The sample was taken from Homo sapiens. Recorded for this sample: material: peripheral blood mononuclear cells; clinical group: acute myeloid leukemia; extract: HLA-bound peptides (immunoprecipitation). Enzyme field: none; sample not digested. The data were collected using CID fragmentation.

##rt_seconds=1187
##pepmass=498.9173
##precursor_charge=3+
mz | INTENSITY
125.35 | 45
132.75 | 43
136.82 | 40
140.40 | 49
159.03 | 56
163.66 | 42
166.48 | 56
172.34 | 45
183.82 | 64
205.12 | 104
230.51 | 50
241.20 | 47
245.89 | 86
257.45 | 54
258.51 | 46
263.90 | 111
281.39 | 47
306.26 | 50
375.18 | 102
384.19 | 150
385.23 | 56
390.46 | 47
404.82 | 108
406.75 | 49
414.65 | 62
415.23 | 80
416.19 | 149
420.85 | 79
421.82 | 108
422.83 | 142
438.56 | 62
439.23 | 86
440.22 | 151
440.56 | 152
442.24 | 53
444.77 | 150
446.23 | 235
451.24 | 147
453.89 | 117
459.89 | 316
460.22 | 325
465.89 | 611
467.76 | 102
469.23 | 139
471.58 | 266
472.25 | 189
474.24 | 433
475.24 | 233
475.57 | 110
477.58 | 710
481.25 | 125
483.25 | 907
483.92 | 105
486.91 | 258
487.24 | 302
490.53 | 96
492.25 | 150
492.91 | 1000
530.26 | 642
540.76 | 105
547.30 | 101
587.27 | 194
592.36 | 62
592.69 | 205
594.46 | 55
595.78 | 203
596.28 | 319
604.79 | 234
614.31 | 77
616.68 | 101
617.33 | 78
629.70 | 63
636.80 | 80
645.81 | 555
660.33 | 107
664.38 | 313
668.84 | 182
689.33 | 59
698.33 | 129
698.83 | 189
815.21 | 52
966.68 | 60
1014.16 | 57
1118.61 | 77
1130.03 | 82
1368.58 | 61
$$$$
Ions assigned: y2 (205.12) | y4 (439.23) | y6 (664.38) | y9 2+ (483.25) | y10 2+ (540.76) | y11 2+ (604.79) | y12 2+ (668.84) | y13 3+ (475.24) | b4 (415.23) | b5 (530.26) | b6 (587.27) | b8 2+ (416.19) | b12 2+ (645.81) | b13 2+ (689.33) | y8-NH3 2+ (446.23) | y9-H2O 2+ (474.24) | y11-H2O 2+ (595.78) | y11-NH3 2+ (596.28) | y12-NH3 2+ (660.33) | b12-H2O 2+ (636.80) | parent-CH4SO 3+ (477.58) | parent-H2O 3+ (492.91) | int PKPHS (547.30)
Assignment: ASKQDGPM[Oxidation]PKPHSV
Match probability: 99%
Theoretical neutral mass: 1493.7297 Da
Mass error: +0.3 ppm
Protein match: Vesicle-associated membrane protein-associated protein A (VAPA, Q9P0L0)
Position in protein: 152-165
Taxon: Homo sapiens
Neutral mass: 1493.730 Da